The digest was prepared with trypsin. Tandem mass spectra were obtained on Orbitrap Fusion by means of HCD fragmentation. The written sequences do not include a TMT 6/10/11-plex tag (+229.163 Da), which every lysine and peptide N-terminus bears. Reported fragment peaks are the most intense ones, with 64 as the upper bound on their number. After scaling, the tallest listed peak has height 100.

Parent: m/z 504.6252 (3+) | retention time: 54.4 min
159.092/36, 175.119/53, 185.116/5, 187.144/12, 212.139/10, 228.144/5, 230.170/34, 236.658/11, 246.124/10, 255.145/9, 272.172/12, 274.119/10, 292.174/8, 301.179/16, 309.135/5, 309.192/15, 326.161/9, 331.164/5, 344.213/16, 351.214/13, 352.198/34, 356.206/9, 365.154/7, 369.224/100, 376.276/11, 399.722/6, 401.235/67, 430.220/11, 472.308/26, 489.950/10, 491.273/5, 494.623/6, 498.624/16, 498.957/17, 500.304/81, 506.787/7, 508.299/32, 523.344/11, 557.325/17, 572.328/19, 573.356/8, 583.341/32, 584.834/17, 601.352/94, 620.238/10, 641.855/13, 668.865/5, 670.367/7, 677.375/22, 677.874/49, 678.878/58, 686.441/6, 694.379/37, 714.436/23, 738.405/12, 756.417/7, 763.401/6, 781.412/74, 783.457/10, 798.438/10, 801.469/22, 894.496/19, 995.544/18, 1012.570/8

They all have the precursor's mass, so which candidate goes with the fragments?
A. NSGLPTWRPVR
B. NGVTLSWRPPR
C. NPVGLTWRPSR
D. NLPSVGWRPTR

The answer is B. Matching the b and y ions to the spectrum gives 4 for A, 17 for B, 3 for C and 3 for D.

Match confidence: 0.99
What each peak is: 175.119 = y1, 272.172 = y2, 369.224 = y3, 185.116 = y3^2, 356.206 = y5^2, 798.438 = y6, 399.722 = y6^2, 1012.570 = y8, 506.787 = y8^2, 584.834 = y10^2, 344.213 = b1, 401.235 = b2, 500.304 = b3, 601.352 = b4, 714.436 = b5, 801.469 = b6, 572.328 = b8^2, 255.145 = y2-NH3, 351.214 = y3-H2O, 352.198 = y3-NH3, 508.299 = y4-NH3, 694.379 = y5-NH3, 781.412 = y6-NH3, 894.496 = y7-NH3, 995.544 = y8-NH3, 583.341 = b4-H2O, 783.457 = b6-H2O, 472.308 = a3, 573.356 = a4, 686.441 = a5, 498.624 = p-H2O^3, 246.124 = SW-CO internal, 274.119 = SW internal, 430.220 = SWR internal, 159.092 = immonium W, 230.170 = tag ion, 498.957 = p-H2O^3 isotope